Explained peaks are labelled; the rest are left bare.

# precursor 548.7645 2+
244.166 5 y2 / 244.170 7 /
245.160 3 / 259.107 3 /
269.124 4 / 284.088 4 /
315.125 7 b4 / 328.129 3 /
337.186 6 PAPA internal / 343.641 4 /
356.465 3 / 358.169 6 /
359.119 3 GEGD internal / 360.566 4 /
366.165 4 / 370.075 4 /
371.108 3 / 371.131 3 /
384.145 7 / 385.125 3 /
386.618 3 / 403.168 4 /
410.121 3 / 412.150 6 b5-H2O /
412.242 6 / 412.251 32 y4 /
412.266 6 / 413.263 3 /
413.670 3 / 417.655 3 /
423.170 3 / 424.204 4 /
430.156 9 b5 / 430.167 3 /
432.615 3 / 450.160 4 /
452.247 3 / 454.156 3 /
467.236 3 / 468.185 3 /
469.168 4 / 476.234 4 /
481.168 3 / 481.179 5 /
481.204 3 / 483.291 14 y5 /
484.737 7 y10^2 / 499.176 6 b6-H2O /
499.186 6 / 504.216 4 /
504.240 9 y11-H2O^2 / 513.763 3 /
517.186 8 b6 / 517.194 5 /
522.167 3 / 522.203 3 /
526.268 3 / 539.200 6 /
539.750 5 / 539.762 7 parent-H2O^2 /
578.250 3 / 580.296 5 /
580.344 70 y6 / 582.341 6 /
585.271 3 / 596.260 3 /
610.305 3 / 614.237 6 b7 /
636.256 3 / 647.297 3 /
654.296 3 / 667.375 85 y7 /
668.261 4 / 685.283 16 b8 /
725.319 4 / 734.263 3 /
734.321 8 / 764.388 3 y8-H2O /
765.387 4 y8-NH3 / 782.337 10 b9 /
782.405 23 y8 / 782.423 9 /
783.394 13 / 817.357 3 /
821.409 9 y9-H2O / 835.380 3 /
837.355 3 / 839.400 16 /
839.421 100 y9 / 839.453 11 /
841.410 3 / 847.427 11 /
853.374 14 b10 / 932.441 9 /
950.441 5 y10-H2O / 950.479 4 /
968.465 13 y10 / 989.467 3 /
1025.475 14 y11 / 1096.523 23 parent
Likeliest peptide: AGEGDSPAPAPK (99%)
Molecular formula: C46H73N13O18 | Theoretical neutral mass: 1095.5197 Da | Mass error: -4.7 ppm | Share of listed intensity explained: 62% | Observed mass: 1095.514 Da | Termini: one end was not made by the enzyme

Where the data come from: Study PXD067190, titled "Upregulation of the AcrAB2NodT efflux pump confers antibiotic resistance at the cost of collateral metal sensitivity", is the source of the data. In terms of species, the sample is from Caulobacter vibrioides. Exponential cultures treated 1 h with 190 µM CuSO4, fixed in paraformaldehyde, lysed by cell disruption with SDS; FASP digestion; nanoElute C18 nano-LC on timsTOF Pro with PASEF acquisition. Experimental condition: material: whole cells (total protein fraction). Protein digestion was performed with trypsin. Run on timsTOF Pro.